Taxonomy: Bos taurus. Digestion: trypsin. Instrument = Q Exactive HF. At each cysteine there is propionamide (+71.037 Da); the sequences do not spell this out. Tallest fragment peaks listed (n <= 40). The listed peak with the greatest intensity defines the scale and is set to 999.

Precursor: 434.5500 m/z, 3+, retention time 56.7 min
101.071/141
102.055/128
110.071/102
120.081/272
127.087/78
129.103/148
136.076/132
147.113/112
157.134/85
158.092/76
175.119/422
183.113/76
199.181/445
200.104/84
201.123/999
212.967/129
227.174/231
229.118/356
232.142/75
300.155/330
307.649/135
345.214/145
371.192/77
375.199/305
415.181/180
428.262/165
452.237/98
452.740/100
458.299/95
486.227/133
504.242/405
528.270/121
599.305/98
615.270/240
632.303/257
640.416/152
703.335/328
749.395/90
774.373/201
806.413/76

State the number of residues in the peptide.
It has 12 residues.

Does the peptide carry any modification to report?
No, none.

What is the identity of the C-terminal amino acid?
The residue is arginine (R).

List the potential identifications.
DLADLAAQEAER 99%

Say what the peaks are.
y1 at 175.119 | y3 at 375.199 | y4 at 504.242 | y5 at 632.303 | y6 at 703.335 | y7 at 774.373 | b2 at 229.118 | b3 at 300.155 | b4 at 415.181 | b5 at 528.270 | b6 at 599.305 | y1-17 at 158.092 | y4-18 at 486.227 | y5-17 at 615.270 | y5-18^2+ at 307.649 | a2 at 201.123 | internal-AQ at 200.104 | internal-ADLA at 371.192 | immonium Q at 101.071 | immonium E at 102.055

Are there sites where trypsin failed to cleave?
No missed cleavages.

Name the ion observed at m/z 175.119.
What appears at m/z 175.119 is y1, namely the last residue (R), charge 1+.

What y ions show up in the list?
y1, y3, y4, y5, y6 and y7.

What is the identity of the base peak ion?
The identity of the m/z 201.123 peak is a2: the first 2 residues (DL), charge 1+, minus CO.